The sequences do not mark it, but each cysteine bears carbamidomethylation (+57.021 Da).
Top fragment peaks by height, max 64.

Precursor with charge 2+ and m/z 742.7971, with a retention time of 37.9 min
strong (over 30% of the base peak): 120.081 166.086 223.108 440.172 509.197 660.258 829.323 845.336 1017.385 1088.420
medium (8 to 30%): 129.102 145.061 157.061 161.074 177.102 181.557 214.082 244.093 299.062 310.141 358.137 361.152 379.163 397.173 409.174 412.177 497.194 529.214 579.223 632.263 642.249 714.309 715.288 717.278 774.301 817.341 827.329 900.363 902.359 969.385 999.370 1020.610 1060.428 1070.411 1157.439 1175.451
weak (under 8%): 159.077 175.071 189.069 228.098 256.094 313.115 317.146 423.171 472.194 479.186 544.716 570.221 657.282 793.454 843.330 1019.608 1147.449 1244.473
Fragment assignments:
y1: 166.09
y2: 223.11
y3: 310.14
y4: 397.17
b2: 189.07
b5: 440.17
b6: 497.19
b7: 660.26
b8: 717.28
b9: 774.30
b10: 845.34
b10++: 423.17
b11: 902.36
b12: 1017.39
b12++: 509.20
b13: 1088.42
b13++: 544.72
b14: 1175.45
y4-H2O: 379.16
b6-H2O: 479.19
b7-H2O: 642.25
b10-H2O: 827.33
b12-H2O: 999.37
b13-H2O: 1070.41
b14-H2O: 1157.44
b14-H2O++: 579.22
b15-H2O: 1244.47
a2: 161.07
a5: 412.18
a7: 632.26
a10: 817.34
a13: 1060.43
int(SG): 145.06
int(SS-H2O): 157.06
int(AS): 159.08
int(SS): 175.07
int(AGD): 244.09
imm F: 120.08
Rank 1: GMGGHGYGGAGDASSGF [99%]
PTMs: none | Monoisotopic mass: 1483.5786 Da | Matched intensity: 78% | Bond coverage: 13 of 16 | Specificity: one end was not made by the enzyme

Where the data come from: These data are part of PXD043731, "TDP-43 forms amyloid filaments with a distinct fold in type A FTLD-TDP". The sample derives from Homo sapiens. The sample was digested using chymotrypsin. Setup: Orbitrap Eclipse, HCD.